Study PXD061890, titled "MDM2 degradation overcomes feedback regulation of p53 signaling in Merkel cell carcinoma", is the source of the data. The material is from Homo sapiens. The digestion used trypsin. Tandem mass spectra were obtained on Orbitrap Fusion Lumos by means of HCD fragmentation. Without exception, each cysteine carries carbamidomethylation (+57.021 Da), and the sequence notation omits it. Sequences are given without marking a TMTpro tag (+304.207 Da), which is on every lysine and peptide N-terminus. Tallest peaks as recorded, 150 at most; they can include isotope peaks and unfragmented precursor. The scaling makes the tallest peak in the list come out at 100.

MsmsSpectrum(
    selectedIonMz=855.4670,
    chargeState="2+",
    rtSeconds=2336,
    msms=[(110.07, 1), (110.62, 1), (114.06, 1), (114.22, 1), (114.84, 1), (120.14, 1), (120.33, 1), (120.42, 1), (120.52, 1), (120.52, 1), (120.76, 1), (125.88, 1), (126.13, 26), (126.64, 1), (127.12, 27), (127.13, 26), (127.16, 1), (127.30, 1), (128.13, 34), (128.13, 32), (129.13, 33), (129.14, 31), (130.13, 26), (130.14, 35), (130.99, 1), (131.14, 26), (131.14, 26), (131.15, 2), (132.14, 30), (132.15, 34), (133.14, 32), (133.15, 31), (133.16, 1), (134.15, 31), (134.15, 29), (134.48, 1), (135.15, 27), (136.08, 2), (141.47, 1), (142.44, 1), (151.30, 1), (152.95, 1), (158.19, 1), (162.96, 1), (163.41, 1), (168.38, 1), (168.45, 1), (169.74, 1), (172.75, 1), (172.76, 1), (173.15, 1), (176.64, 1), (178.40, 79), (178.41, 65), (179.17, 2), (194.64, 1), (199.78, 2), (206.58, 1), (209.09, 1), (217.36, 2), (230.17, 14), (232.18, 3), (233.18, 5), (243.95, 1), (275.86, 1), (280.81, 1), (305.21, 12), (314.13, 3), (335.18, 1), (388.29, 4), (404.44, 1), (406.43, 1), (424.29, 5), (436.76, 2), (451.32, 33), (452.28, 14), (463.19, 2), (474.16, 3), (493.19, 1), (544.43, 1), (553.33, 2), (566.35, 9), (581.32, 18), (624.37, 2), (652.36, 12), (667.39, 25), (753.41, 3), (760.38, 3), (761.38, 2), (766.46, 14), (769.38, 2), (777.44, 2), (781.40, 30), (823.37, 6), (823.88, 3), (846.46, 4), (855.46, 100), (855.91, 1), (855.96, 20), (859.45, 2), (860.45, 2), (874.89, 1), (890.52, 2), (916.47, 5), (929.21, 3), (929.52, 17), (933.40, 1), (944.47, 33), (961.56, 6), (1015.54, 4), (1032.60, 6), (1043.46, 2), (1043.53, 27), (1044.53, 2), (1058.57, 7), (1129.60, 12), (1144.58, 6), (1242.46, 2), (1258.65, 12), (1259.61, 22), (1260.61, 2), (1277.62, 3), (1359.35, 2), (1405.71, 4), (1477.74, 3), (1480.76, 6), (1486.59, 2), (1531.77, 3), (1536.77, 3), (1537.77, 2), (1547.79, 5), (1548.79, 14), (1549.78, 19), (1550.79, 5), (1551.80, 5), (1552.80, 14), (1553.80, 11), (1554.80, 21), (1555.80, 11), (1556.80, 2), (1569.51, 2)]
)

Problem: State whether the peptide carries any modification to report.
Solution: Modifications to report: none.

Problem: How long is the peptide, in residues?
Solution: 9 residues.

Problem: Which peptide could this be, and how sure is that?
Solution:
1. FEAEYVTDK, 99%

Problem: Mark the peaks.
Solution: 855.46 -> prec++ | 130.14 -> reporter ion | 128.13 -> reporter ion | 132.15 -> reporter ion | 944.47 -> b5 | 451.32 -> y1 | 129.13 -> reporter ion | 133.14 -> reporter ion | 128.13 -> reporter ion | 134.15 -> reporter ion | 129.14 -> reporter ion | 133.15 -> reporter ion | 132.14 -> reporter ion | 781.40 -> b4 | 134.15 -> reporter ion | 135.15 -> reporter ion | 127.12 -> reporter ion | 1043.53 -> b6 | 127.13 -> reporter ion | 130.13 -> reporter ion | 131.14 -> reporter ion | 131.14 -> reporter ion | 126.13 -> reporter ion | 667.39 -> y3 | 1259.61 -> b8 | 855.96 -> prec++ isotope | 581.32 -> b2 | 929.52 -> y5 | 452.28 -> b1 | 766.46 -> y4 | 1129.60 -> y7 | 652.36 -> b3 | 305.21 -> tag ion | 1258.65 -> y8 | 566.35 -> y2 | 1058.57 -> y6 | 1144.58 -> b7 | 424.29 -> a1 | 916.47 -> a5 | 846.46 -> prec-H2O++ | 1015.54 -> a6 | 753.41 -> a4 | 624.37 -> a3 | 136.08 -> imm Y | 1044.53 -> b6 isotope | 1260.61 -> b8 isotope | 553.33 -> a2 | 131.15 -> reporter ion | 493.19 -> int. EAEY | 133.16 -> reporter ion

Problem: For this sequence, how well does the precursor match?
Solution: Compared with the calculated m/z (855.4657), the error amounts to +1.5 ppm.

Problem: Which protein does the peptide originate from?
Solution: Motile sperm domain-containing protein 2 (MOSPD2, Q8NHP6), residues 20 to 28.

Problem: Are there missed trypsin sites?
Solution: Zero missed sites.

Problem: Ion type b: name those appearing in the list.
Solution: b1, b2, b3, b4, b5, b6, b7 and b8.